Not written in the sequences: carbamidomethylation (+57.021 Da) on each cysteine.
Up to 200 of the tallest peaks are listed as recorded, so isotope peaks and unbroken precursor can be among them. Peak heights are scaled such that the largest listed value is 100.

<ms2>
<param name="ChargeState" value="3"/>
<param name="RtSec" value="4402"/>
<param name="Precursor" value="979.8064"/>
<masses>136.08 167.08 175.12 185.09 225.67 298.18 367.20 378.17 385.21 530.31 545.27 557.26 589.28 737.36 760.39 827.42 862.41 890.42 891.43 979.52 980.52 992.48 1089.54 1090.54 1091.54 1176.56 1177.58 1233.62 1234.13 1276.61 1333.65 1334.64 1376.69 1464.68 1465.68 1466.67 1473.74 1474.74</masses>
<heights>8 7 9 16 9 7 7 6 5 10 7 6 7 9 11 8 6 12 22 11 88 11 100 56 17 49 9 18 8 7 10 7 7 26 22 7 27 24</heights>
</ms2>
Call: STASDLPPHQEIGMPSLSPTMTEGNIAR
Posterior probability: 0.90
Calculated monoisotopic mass: 2936.4008 Da; Mass error: -1.2 ppm; Explained intensity: 71%; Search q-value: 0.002; Protein match: Acetyltransferase component of pyruvate dehydrogenase complex (LOC101244498, A0A3Q7H441); Location: 123-150; Protein's organism: Solanum lycopersicum; Precursor neutral mass: 2936.397 Da; Order taken from the database: S1-I12, S16-L17, T22-E23, G24-A27
Assigned peaks: int(PS-18) at 167.08; y1 at 175.12; int(PS) at 185.09; int(PSL) at 298.18; int(PSLS) at 385.21; y5 at 530.31; y10^2+ at 545.27; b6-18 at 557.26; y14^2+ at 737.36; y7 at 760.39; y8 at 891.43; y9 at 992.48; y10 at 1089.54; y10 isotope at 1090.54; y10 2nd isotope at 1091.54; y11 at 1176.56; b12 at 1276.61; b13 at 1333.65; b13 isotope at 1334.64; y13 at 1376.69; b14 at 1464.68; b14 isotope at 1465.68; b14 2nd isotope at 1466.67; y14 at 1473.74; y14 isotope at 1474.74

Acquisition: The specimen is from Solanum lycopersicum. The sample: strain: Micro-Tom; material: stamens from 10 mm floral buds. The proteins underwent trypsin digestion. Analysis was carried out on Q Exactive.